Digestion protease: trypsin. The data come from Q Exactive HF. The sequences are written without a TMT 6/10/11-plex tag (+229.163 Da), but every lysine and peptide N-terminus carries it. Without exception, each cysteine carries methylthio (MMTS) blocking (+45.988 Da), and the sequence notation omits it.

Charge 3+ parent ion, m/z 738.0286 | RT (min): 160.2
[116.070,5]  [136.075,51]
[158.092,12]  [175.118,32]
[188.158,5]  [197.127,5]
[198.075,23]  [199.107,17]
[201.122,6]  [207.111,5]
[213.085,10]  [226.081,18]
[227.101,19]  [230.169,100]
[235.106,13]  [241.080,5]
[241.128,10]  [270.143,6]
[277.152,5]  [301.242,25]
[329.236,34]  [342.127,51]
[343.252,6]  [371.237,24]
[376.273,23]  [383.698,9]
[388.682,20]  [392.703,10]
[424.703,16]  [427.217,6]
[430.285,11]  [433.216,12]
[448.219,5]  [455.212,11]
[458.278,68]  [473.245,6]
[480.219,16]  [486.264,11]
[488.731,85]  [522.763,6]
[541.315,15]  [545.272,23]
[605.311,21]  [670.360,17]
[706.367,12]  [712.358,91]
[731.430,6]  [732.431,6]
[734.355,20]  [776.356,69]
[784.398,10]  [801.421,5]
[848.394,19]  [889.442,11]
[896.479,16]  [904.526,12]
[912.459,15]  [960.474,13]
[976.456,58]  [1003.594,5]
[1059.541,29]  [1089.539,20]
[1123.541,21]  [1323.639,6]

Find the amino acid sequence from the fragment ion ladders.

The neutral mass calculated from the precursor m/z 738.0286 and charge 3+ is 2211.064 Da.

y ladder from the C-terminus, baseline water + proton = 19.018:
y1 175.118: +156.100 = R
y 776.356: +601.238 = residues left unassigned
y 889.442: +113.086 = L/I
y 960.474: +71.032 = A
y 1123.541: +163.067 = Y
From the last y ion up to MH+: 1088.53 = residues left unassigned

b series from the N-terminal end, starting value H+ (1.007):
b1 329.236: +328.229 = V with the terminal +229.16
b2 458.278: +129.042 = E
b3 605.311: +147.033 = M(+15.99)
b4 734.355: +129.044 = E
b5 848.394: +114.039 = N
b6 976.456: +128.062 = Q
b7 1089.539: +113.083 = L/I
b9 1323.639: +234.100 = a gap that may be A + Y, or F + S, or H + P (this step gives no order)

Partial sequence: VEM[+15.9949]ENQLYAL[gap 601.238]R. Mass does not tell L from I, so L stands for either.

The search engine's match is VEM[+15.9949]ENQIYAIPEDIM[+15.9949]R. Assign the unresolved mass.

Gap 601.238 -> PEDIM[+15.9949] (601.242)
Whole peptide: calculated 2211.075 Da, measured 2211.064.

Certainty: 0.99
Fragment matches:
136.08: immonium Y
158.09: y1-NH3
175.12: y1
230.17: intact tag
301.24: a1
329.24: b1
342.13: internal PED
371.24: y3-CH4SO
388.68: y6(2+)
430.29: a2
455.21: internal IPED
458.28: b2
486.26: y4-CH4SO
541.32: b3-CH4SO
605.31: b3
670.36: b4-CH4SO
712.36: y6-CH4SO
734.36: b4
776.36: y6
784.40: b5-CH4SO
848.39: b5
889.44: y7
896.48: y8-CH4SO
912.46: b6-CH4SO
960.47: y8
976.46: b6
1059.54: y9-CH4SO
1089.54: b7
1123.54: y9
1323.64: b9